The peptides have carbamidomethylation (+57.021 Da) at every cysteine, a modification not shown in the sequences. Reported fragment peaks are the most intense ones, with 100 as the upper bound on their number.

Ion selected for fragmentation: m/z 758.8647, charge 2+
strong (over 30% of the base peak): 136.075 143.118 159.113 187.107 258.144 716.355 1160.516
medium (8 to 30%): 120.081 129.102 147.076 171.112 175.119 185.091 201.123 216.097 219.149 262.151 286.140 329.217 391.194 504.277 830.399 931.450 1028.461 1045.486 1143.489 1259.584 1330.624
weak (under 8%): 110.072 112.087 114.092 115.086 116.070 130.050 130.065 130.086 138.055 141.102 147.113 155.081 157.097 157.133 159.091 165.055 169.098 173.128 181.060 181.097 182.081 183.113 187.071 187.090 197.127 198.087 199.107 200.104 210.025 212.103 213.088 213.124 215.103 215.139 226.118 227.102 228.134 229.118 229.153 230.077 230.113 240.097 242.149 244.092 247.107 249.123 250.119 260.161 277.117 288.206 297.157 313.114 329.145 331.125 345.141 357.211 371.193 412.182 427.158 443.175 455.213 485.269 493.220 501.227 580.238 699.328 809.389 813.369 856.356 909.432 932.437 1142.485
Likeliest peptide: SVAVDNTNPDLESR (99%)
Modified residues: none
Monoisotopic mass: 1515.7165 Da
Precursor error: -1.1 ppm
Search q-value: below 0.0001
Protein: Bifunctional polynucleotide phosphatase/kinase (pnkp, A0A0R4IRS4)
Protein's organism: Danio rerio
Precursor neutral mass: 1515.715 Da
Stretches of unproven order: S1-V2, P9-D10
Peak labels:
112.087  Imm-R-NH3
143.118  int VA-CO
159.113  a2+
169.098  b2-H2O+
171.112  int VA
175.119  y1+
185.091  int PD-CO
187.107  b2+
198.087  int NT-H2O
201.123  int DL-CO
212.103  int NP
213.088  int PD
215.103  int VD
216.097  int NT
229.118  int DL
230.077  int DN
258.144  b3+
262.151  y2+
286.140  int AVD
313.114  int DNT-H2O
329.145  int VDN
329.217  a4+
331.125  int DNT
357.211  b4+
391.194  y3+
455.213  int PDLE
504.277  y4+
699.328  y6-NH3+
716.355  y6+
813.369  y7-NH3+
830.399  y7+
931.450  y8+
1028.461  y9-NH3+
1045.486  y9+
1143.489  y10-NH3+
1160.516  y10+
1259.584  y11+
1330.624  y12+

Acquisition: The material is from Danio rerio. The sample: material: whole larvae; time: 6 days post fertilization. The peptides result from digestion with trypsin. The instrument in this experiment was Q Exactive.